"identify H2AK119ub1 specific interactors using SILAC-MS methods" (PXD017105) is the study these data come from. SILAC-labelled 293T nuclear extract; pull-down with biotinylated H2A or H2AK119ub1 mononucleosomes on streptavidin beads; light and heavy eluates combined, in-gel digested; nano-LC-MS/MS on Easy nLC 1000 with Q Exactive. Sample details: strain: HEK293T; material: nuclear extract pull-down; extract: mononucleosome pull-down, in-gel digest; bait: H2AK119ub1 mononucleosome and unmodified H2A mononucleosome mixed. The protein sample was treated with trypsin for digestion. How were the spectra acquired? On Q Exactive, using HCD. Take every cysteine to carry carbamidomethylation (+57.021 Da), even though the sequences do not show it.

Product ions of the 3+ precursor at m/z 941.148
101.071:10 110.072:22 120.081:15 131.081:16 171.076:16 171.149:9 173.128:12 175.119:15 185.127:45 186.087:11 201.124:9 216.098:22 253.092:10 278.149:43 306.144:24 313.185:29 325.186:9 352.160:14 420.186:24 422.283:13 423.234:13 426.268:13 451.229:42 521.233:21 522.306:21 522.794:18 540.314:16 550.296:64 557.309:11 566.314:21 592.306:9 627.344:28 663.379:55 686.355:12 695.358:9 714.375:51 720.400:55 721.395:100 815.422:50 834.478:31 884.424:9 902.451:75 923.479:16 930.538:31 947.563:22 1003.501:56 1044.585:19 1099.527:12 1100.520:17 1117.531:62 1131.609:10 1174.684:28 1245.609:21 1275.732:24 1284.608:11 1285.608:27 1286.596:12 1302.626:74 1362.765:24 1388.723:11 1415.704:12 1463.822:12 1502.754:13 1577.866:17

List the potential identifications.
VVDHVLGPLNSSTSLGQNTSTSSNLQR(+10.01), probability 99%

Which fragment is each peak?
902.451 = y8 | 1302.626 = y12 | 550.296 = b5 | 1117.531 = y10 | 1003.501 = y9 | 720.400 = b7 | 663.379 = b6 | 714.375 = y6 | 815.422 = y7 | 185.127 = y1 | 451.229 = b4 | 930.538 = b9 | 313.185 = y2 | 627.344 = y5 | 1285.608 = y12-17 | 216.098 = int. NT | 110.072 = imm H | 522.306 = a5 | 1245.609 = y11 | 566.314 = b11(2+) | 1044.585 = b10 | 522.794 = b10(2+) | 1100.520 = y10-17 | 540.314 = y4 | 352.160 = int. VDH | 423.234 = a4 | 426.268 = y3 | 1502.754 = y14 | 1415.704 = y13 | 1099.527 = y10-18 | 173.128 = int. SL-28 | 557.309 = b11-18(2+) | 186.087 = int. GQ | 1388.723 = b14-18 | 1284.608 = y12-18 | 101.071 = imm Q | 1131.609 = b11 | 253.092 = int. DH | 201.124 = int. SL | 325.186 = int. PLN | 695.358 = b14-17(2+) | 171.149 = a2

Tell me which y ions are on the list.
y1, y2, y3, y4, y5, y6, y7, y8, y9, y10, y11, y12, y13 and y14.

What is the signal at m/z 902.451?
Ion y8 is the peak at m/z 902.451: the last 8 residues (STSSNLQR), charge 1+.